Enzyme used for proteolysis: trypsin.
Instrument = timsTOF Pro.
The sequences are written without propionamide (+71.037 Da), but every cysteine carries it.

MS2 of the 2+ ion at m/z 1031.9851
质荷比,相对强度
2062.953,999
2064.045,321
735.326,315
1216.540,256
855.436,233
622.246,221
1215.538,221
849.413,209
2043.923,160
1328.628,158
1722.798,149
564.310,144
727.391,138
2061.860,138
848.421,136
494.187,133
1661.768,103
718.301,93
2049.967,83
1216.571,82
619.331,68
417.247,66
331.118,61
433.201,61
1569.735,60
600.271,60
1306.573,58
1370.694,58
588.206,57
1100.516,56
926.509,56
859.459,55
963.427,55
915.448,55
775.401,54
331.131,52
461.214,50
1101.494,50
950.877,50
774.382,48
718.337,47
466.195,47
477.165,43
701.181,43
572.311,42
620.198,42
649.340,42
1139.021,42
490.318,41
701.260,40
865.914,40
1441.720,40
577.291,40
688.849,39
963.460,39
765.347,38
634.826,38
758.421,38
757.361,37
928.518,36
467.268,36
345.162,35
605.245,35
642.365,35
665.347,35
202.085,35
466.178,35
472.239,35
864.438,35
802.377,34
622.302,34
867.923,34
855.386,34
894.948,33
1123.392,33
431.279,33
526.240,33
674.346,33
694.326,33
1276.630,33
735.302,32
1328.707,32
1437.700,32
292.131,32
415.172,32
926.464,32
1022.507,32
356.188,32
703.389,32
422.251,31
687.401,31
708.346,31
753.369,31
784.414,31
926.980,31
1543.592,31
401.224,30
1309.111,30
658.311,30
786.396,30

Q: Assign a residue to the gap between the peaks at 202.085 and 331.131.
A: Observed 129.046, residue mass 129.043, matched to glutamate (E).

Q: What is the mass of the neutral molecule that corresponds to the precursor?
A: 2061.956 Da, where the mass equals 2 times (m/z − 1.00728).

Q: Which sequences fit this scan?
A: SNEYQLIDCAQYFLER (0.99)

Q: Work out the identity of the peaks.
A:
417.247	y3
564.310	y4
727.391	y5
855.436	y6
926.464	y7
1100.516	y8
1215.538	y9
1328.628	y10
1441.720	y11
202.085	b2
331.131	b3
494.187	b4
622.246	b5
735.326	b6
848.421	b7
963.427	b8
477.165	b4-NH3
718.301	b6-NH3
466.195	a4
2062.953	parent
1216.540	y9 13C

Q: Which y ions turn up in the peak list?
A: y3, y4, y5, y6, y7, y8, y9, y10 and y11.

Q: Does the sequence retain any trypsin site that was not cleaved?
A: None present.

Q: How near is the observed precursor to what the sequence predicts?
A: Theoretical m/z 1031.9806; mass error +4.4 ppm.